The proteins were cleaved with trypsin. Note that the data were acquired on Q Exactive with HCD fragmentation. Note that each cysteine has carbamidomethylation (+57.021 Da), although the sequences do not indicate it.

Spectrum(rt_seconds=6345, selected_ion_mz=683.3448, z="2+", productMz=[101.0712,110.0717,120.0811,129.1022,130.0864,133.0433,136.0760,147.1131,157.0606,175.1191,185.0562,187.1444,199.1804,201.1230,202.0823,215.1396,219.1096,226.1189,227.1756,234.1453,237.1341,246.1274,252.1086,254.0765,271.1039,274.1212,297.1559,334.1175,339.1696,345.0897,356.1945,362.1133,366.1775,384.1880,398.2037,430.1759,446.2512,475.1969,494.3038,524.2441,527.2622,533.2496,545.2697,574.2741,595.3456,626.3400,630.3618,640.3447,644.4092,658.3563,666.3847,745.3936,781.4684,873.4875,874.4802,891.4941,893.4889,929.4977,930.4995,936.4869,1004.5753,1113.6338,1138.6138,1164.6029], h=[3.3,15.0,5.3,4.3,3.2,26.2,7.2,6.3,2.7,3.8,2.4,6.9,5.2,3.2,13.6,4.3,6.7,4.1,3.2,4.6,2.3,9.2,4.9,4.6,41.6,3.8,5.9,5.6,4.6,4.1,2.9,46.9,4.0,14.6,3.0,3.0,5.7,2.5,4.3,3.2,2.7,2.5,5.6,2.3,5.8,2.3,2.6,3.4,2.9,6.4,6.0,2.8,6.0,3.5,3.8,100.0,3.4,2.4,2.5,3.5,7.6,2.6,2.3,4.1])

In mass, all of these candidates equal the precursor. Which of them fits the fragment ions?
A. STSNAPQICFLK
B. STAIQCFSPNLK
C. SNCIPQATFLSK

(C)
Matched b and y ions stand at 1 for A, 1 for B and 11 for C.

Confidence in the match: 99%
Fragment assignments: imm(Q) (101.0712) | imm(F) (120.0811) | y1-H2O (129.1022) | y1-NH3 (130.0864) | imm(C(cam)) (133.0433) | y1 (147.1131) | b2-NH3 (185.0562) | LS internal (201.1230) | b2 (202.0823) | PQ internal (226.1189) | y2 (234.1453) | CI-CO internal (246.1274) | CI internal (274.1212) | PQA internal (297.1559) | a3 (334.1175) | b3-NH3 (345.0897) | b3 (362.1133) | PQAT internal (398.2037) | y8(2+) (446.2512) | b4 (475.1969) | PQATF internal (545.2697) | y5 (595.3456) | PQATFL internal (658.3563) | y6 (666.3847) | y8-H2O (873.4875) | y8 (891.4941) | y9 (1004.5753) | y10 (1164.6029)